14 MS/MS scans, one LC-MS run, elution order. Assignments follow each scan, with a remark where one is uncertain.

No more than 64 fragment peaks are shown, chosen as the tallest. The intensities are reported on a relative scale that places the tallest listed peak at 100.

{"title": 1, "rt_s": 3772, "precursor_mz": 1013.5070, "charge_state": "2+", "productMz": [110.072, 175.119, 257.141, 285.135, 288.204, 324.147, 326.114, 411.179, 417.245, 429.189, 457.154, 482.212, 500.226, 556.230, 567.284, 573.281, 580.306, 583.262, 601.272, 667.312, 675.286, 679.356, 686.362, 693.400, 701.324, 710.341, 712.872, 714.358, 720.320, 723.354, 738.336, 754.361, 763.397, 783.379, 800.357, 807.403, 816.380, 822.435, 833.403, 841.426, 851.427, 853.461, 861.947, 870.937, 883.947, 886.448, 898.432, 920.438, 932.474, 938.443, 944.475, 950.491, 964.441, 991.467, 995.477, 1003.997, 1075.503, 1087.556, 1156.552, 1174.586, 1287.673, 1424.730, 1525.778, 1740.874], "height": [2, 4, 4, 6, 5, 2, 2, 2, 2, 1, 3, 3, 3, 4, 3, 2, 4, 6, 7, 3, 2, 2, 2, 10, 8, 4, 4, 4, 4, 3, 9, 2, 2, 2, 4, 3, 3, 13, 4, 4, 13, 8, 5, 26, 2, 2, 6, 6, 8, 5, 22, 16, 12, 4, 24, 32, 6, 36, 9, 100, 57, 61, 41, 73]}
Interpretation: HFGSATHLSHQELYELR as its M+1 isotope [99%]
Matched peaks:
  110.07 immonium H
  175.12 y1
  257.14 a2
  285.14 b2
  288.20 y2
  324.15 b3-H2O
  411.18 b4-H2O
  417.25 y3
  429.19 b4
  482.21 b5-H2O
  500.23 b5
  573.28 a6
  580.31 y4
  583.26 b6-H2O
  601.27 b6
  693.40 y5
  710.34 a7
  712.87 y11^2
  714.36 b13-H2O^2
  720.32 b7-H2O
  723.35 b13^2
  738.34 b7
  763.40 y12^2
  822.44 y6
  833.40 b8-H2O
  851.43 b8
  861.95 y15-H2O^2
  870.94 y15^2
  920.44 b9-H2O
  932.47 y7-H2O
  938.44 b9
  944.48 y16^2
  950.49 y7
  1004.00 prec-H2O^2
  1075.50 b10
  1087.56 y8
  1174.59 y9
  1287.67 y10
  1424.73 y11
  1525.78 y12
  1740.87 y15

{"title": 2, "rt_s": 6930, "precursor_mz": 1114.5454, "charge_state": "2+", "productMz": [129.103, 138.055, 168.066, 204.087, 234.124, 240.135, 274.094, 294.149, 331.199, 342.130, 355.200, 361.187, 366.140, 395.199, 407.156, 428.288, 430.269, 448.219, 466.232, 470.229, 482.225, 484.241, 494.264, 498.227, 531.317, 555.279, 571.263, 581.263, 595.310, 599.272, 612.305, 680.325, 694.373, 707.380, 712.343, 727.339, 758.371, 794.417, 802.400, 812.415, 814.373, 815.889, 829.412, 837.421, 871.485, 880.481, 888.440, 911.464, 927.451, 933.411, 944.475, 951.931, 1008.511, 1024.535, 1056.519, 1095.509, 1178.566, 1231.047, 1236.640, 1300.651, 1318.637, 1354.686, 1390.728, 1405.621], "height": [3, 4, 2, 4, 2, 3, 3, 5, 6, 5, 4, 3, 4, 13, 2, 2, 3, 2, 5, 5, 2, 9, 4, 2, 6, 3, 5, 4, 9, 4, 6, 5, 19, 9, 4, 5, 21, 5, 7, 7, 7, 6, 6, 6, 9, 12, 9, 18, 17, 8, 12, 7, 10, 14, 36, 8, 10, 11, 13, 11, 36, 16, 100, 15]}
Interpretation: DPEKEQSLENLSVYTVTM(+15.99)K as its M+1 isotope [99%]
Matched peaks:
  129.10 y1-H2O
  294.15 y2
  331.20 y3-CH4SO
  342.13 b3
  355.20 int. PEK
  395.20 y3
  430.27 y4-CH4SO
  470.23 b4
  484.24 int. PEKE
  494.26 y4
  531.32 y5-CH4SO
  581.26 b5-H2O
  595.31 y5
  599.27 b5
  612.31 int. PEKEQ
  707.38 y12^2
  727.34 b6
  758.37 y6
  814.37 b7
  880.48 y8-CH4SO
  927.45 b8
  944.48 y8
  1024.54 y18-CH4SO^2
  1056.52 y18^2
  1300.65 y11

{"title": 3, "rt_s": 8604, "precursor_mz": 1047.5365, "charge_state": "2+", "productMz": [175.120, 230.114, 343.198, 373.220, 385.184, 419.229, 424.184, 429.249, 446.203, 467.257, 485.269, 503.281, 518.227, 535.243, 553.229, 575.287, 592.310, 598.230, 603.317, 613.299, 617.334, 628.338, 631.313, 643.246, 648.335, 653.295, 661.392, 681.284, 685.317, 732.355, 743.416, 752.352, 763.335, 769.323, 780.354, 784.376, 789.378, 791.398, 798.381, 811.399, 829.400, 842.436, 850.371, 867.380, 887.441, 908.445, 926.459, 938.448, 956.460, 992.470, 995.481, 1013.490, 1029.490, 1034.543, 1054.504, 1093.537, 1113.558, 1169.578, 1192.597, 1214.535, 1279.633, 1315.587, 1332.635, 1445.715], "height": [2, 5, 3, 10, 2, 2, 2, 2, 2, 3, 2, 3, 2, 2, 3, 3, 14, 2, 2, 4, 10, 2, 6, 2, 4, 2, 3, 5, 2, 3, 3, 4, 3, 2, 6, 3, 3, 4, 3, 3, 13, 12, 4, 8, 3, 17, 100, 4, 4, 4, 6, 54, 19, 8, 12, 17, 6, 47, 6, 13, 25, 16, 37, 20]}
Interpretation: TQIAAYLYGVSPPDNEQVK as its M+1 isotope [99%]
Matched peaks:
  230.11 b2
  343.20 b3
  419.23 int. IAAY
  424.18 int. PPDN
  467.26 b5-H2O
  485.27 b5
  503.28 y4
  553.23 int. PPDNE
  617.33 y5
  631.31 b6-NH3
  648.34 b6
  681.28 int. PPDNEQ
  732.36 y6
  743.42 b7-H2O
  811.40 y7-H2O
  829.40 y7
  908.45 y8-H2O
  926.46 y8
  995.48 y9-H2O
  1013.49 y9
  1169.58 y11
  1332.64 y12
  1445.72 y13

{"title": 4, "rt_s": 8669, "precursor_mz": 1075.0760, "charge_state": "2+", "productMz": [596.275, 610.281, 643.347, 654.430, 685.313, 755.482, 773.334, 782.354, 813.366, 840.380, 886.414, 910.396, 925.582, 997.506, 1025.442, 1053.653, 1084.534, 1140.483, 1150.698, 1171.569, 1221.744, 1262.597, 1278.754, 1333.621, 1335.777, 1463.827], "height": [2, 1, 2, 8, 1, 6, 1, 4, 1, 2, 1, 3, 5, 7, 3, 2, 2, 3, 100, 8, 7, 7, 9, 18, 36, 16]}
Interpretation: AALEDGQQGGAPGAAVTPLLGVR as its M+1 isotope [90%]
Matched peaks:
  654.43 y6
  685.31 b7
  755.48 y7
  813.37 b8
  910.40 b10-NH3
  925.58 y9
  1053.65 y11
  1150.70 y12
  1221.74 y13
  1278.75 y14
  1335.78 y15
  1463.83 y16

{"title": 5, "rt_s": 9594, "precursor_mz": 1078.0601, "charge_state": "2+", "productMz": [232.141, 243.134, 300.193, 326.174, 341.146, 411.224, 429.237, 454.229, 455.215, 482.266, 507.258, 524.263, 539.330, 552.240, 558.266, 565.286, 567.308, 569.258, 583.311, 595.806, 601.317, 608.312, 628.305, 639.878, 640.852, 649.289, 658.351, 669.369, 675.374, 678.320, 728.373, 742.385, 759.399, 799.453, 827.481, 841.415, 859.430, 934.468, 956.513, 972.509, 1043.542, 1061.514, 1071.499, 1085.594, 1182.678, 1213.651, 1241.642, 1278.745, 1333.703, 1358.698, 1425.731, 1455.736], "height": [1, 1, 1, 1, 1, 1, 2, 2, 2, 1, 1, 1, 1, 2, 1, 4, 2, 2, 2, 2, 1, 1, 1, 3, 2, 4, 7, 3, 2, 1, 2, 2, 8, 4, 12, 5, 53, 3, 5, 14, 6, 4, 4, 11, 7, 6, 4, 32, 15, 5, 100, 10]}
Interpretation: SVIEATQPDQLLPLGSTGDGR as its M+1 isotope [99%]
Matched peaks:
  232.14 y2
  243.13 int. IE
  300.19 b3
  341.15 int. QPD
  411.22 b4-H2O
  429.24 b4
  454.23 int. PDQL
  482.27 b5-H2O
  583.31 b6-H2O
  601.32 b6
  649.29 y7
  841.42 y9-H2O
  859.43 y9
  972.51 y10
  1085.59 y11
  1213.65 y12
  1425.73 y14

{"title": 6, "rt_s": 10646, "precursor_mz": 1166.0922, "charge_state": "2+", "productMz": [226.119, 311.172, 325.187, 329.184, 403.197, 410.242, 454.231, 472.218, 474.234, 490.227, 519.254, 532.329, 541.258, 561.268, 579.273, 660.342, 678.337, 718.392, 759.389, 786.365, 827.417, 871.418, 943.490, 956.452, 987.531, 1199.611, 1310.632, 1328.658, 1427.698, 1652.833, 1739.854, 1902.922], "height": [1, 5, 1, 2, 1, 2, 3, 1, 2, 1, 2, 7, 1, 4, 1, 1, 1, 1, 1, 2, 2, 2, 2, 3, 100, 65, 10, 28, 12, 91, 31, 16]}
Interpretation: AAVSVYSPQVEPDPTAADIMLR as its M+1 isotope [90%]
Matched peaks:
  226.12 int. PQ
  311.17 b4-H2O
  325.19 int. PQV
  329.18 b4
  410.24 b5-H2O
  454.23 int. PQVE
  532.33 y4
  660.34 b7-H2O
  678.34 b7
  718.39 y6
  987.53 y9
  1199.61 y11
  1310.63 y12-H2O
  1328.66 y12
  1427.70 y13
  1652.83 y15
  1739.85 y16
  1902.92 y17

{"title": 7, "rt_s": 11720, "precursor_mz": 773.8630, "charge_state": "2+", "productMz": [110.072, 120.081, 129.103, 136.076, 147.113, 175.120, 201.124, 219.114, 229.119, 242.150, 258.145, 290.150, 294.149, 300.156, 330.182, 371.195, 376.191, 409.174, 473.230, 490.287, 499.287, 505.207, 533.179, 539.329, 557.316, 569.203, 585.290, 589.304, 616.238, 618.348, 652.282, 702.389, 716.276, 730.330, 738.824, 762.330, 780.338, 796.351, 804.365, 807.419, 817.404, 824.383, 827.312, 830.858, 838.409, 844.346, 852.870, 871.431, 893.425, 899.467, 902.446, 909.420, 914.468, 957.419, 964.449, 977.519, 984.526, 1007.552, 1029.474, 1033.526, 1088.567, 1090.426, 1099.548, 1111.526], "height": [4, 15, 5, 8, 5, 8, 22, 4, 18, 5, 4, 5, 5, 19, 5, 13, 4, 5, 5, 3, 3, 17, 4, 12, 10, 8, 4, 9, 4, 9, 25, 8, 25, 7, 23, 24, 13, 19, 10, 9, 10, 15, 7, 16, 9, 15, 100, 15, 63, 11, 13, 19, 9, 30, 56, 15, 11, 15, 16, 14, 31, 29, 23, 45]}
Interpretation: DIAAFALQFC(+57.02)DM(+15.99)K as its M+1 isotope [99%]
Matched peaks:
  120.08 immonium F
  129.10 y1-H2O
  147.11 y1
  201.12 a2
  229.12 b2
  290.15 int. AAF
  294.15 y2
  300.16 b3
  371.20 b4
  409.17 y3
  505.21 y4-CH4SO
  569.20 y4
  589.30 b6
  652.28 y5-CH4SO
  702.39 b7
  716.28 y5
  780.34 y6-CH4SO
  827.31 y6-NH3
  844.35 y6
  893.43 y7-CH4SO
  957.42 y7
  977.52 b9
  1111.53 y9-CH4SO

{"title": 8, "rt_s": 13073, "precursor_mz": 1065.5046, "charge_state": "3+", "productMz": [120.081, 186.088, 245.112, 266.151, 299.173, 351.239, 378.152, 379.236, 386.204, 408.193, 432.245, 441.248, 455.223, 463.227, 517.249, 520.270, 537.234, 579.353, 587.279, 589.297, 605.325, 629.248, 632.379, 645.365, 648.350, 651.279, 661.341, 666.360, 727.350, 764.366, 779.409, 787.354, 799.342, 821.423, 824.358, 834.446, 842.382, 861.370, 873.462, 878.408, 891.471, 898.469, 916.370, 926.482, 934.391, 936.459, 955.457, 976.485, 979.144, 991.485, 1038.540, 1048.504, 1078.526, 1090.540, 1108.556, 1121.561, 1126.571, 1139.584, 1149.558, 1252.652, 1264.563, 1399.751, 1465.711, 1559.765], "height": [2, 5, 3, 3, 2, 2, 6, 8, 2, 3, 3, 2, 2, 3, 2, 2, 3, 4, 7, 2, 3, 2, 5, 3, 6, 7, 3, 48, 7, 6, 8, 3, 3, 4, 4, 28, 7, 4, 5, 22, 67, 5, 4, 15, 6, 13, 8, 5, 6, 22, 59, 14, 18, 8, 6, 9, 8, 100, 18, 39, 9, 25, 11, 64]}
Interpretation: GQLSMANC(+57.02)GPNTNSSQFFITFGPAPHLDGK as its M+1 isotope [85%]
Matched peaks:
  120.08 immonium F
  186.09 b2
  266.15 int. PAP
  299.17 b3
  386.20 b4
  432.25 y4
  517.25 b5
  648.35 y6-H2O
  666.36 y6
  834.45 y8
  873.46 y9-H2O
  891.47 y9
  1038.54 y10
  1121.56 y11-H2O
  1139.58 y11
  1399.75 y13

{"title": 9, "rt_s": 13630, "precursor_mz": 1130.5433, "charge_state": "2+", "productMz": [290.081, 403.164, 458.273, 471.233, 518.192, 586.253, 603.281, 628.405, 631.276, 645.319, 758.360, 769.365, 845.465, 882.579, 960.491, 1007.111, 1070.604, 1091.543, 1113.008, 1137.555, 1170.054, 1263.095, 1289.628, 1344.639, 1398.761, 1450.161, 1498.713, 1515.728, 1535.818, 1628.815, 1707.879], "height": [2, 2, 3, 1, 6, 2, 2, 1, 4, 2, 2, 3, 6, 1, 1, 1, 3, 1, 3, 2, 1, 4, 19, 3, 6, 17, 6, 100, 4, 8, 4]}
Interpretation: C(+57.02)ELDLLPEPTMDLNEWKR as its M+1 isotope [99%]
Matched peaks:
  290.08 b2
  403.16 b3
  518.19 b4
  603.28 a5
  631.28 b5
  645.32 y10^2
  845.47 y6
  960.49 y7
  1289.63 y10
  1498.71 y12-NH3
  1515.73 y12
  1628.82 y13

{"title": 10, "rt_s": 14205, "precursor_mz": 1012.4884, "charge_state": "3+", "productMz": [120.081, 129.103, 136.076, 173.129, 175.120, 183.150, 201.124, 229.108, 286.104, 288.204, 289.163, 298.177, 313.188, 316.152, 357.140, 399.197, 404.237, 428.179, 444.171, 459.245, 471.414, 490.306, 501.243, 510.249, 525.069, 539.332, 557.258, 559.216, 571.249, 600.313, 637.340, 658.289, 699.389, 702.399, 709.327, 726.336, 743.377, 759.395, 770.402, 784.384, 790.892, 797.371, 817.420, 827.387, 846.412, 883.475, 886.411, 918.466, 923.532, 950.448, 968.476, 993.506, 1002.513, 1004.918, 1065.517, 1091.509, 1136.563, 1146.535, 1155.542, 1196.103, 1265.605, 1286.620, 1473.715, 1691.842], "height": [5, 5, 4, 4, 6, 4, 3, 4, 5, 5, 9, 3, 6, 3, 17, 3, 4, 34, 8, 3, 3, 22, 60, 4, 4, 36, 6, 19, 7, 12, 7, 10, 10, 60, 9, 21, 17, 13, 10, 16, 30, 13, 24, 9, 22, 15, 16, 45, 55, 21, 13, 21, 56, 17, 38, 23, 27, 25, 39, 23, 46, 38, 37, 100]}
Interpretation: (+26.02)-SGDAAMVNMEPSKPMVVEAFTDYPPLGR [85%]
Matched peaks:
  120.08 immonium F
  136.08 immonium Y
  175.12 y1
  286.10 b3
  313.19 int. PSK
  357.14 b4
  428.18 b5
  539.33 y5
  559.22 b6
  658.29 b7
  702.40 y6
  817.42 y7
  827.39 b16-H2O^2
  846.41 y15^2
  918.47 y8
  950.45 b18^2
  993.51 y18-H2O^2
  1002.51 y18^2
  1065.52 y9
  1136.56 y10
  1265.61 y11
  1691.84 y15

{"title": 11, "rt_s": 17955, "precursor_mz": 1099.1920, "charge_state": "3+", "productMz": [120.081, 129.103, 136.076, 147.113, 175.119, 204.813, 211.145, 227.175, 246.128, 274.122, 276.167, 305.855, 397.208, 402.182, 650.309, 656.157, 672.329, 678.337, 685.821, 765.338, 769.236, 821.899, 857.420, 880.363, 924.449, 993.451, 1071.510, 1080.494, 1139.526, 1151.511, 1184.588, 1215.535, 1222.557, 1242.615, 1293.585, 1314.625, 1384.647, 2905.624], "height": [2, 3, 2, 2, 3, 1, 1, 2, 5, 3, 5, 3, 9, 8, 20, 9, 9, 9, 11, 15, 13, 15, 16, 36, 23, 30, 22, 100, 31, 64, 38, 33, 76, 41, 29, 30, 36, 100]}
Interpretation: C(+57.02)IQPGC(+57.02)HLLYTLADASSLAAASLDDSTGETR as its M+2 isotope [90%]
Matched peaks:
  136.08 immonium Y
  175.12 y1
  227.18 int. LL
  246.13 a2
  274.12 b2
  276.17 y2
  402.18 b3
  650.31 y6
  678.34 int. PGC(+57.02)HLL
  765.34 y7
  821.90 b14^2
  857.42 b15^2
  880.36 y8
  993.45 y9
  1080.49 y10
  1151.51 y11
  1222.56 y12
  1293.59 y13

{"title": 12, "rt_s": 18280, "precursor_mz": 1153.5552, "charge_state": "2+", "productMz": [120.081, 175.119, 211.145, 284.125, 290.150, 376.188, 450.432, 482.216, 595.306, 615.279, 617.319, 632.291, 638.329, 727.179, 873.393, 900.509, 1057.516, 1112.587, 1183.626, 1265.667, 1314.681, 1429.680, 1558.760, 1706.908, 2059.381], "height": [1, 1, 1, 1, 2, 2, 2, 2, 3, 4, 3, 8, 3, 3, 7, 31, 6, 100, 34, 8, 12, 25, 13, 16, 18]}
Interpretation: AAFLDDLEDMAPDGLIQWQR as its M+2 isotope [90%]
Matched peaks:
  120.08 immonium F
  175.12 y1
  284.13 int. APD
  290.15 b3
  376.19 int. FLD
  615.28 b6-H2O
  617.32 y4
  900.51 y7
  1112.59 y9
  1183.63 y10
  1314.68 y11
  1429.68 y12
  1558.76 y13

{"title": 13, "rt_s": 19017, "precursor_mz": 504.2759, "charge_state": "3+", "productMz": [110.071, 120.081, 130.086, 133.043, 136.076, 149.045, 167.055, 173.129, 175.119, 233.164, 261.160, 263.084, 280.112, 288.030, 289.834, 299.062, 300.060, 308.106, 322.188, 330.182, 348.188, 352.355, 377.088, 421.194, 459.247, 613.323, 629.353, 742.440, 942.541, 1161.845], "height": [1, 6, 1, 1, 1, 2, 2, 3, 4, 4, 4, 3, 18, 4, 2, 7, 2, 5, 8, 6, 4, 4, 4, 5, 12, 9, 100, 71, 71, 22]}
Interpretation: C(+57.02)FIFSLIGLHFR as its M+1 isotope [99%]
Matched peaks:
  110.07 immonium H
  120.08 immonium F
  133.04 a1
  175.12 y1
  233.16 int. FI-CO
  261.16 int. FI
  280.11 a2
  308.11 b2
  322.19 y2
  421.19 b3
  459.25 y3
  629.35 y5
  742.44 y6
  942.54 y8

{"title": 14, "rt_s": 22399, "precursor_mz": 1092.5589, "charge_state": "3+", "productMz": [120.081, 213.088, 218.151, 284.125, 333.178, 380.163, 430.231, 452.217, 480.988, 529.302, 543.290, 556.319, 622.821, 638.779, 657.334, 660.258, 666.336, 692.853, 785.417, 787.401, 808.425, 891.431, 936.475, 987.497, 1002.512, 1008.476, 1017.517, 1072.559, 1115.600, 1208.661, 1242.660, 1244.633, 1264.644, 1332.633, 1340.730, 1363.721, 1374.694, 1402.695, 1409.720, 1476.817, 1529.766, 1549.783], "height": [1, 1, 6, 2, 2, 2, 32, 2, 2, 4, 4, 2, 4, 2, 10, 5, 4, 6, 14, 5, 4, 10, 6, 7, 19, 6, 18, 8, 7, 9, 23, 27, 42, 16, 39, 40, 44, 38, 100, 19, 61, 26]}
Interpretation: unknown

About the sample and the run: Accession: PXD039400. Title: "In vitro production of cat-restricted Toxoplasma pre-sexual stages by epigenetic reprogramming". Species listed for the study: Homo sapiens and Toxoplasma gondii RH. Protease for the digest: trypsin. Spectra from Q Exactive HF.